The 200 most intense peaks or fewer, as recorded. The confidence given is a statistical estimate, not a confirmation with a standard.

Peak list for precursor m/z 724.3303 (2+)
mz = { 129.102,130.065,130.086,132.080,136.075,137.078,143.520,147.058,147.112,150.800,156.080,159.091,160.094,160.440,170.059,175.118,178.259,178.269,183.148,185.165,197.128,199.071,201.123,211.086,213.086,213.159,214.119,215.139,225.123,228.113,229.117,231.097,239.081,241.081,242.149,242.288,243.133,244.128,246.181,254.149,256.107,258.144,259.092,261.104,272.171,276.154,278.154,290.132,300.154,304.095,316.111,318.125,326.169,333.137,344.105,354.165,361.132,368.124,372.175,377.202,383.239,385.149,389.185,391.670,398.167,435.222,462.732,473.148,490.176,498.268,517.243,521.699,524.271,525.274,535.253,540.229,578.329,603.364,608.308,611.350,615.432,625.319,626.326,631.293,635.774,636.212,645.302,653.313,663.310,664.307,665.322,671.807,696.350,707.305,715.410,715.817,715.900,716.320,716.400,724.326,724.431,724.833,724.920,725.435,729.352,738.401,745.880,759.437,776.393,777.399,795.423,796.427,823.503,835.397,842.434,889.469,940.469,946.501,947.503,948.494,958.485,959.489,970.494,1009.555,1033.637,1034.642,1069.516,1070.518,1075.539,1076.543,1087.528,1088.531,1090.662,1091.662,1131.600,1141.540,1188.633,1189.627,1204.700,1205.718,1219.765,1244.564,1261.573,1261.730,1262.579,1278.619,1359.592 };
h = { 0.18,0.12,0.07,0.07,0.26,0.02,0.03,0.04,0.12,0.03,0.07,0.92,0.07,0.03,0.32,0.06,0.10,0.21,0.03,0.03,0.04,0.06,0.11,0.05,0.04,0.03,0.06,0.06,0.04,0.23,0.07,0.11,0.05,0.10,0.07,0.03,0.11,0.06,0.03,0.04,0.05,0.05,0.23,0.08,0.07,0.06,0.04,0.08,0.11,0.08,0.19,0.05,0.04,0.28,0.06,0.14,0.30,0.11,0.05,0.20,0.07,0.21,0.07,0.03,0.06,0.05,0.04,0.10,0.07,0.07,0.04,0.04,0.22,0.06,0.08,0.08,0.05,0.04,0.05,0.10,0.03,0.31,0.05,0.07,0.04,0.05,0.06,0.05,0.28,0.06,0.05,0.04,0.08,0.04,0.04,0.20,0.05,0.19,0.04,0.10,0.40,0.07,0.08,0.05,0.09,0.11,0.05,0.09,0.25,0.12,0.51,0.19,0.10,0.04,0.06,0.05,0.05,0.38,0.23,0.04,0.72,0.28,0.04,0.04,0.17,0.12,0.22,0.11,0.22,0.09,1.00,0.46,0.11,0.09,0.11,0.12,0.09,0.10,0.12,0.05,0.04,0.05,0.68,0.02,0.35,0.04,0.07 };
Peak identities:
147.112  y1 +K
276.154  y2 +E
377.202  y3 +T
524.271  y4 +F
625.319  y5 +T
738.401  y6 +L
795.423  y7 +G
958.485  y8 +Y
1087.528  y9 +E
1261.573  y10 +C(pam)
631.293  y10++
361.132  b2 +WC(pam)
490.176  b3 +E
129.102  y1-H2O
130.086  y1-NH3
258.144  y2-H2O
940.469  y8-H2O
1069.516  y9-H2O
333.137  a2
715.817  precursor-NH3++
724.326  precursor++
197.128  LT-H2O internal
213.086  TE-H2O internal
215.139  LT internal
231.097  TE internal
304.095  C(pam)E internal
435.222  YGLT internal
136.075  immonium Y
159.091  immonium W
137.078  immonium Y 13C
160.094  immonium W 13C
525.274  y4 13C
626.326  y5 13C
716.320  precursor-NH3++ 13C
724.833  precursor++ 13C
796.427  y7 13C
959.489  y8 13C
1070.518  y9-H2O 13C
1088.531  y9 13C
1262.579  y10 13C
Peptide: WC(pam)EYGLTFTEK [90%]
Modified residues: propionamide on C2
Precursor mass error: -2.0 ppm
Bonds covered: 10 of 10
Source protein: Non-selective voltage-gated ion channel VDAC2 (VDAC2, A0A2I3LYJ9)

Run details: Putamen and entorhinal cortex patches lysed in RIPA; 5 µg protein short SDS-PAGE, in-gel trypsin digestion, peptide extraction; label-free LC-MS/MS on Orbitrap Fusion Lumos. The peptides come from proteins digested with trypsin. The spectra come from Orbitrap Fusion Lumos, and fragmentation was by HCD.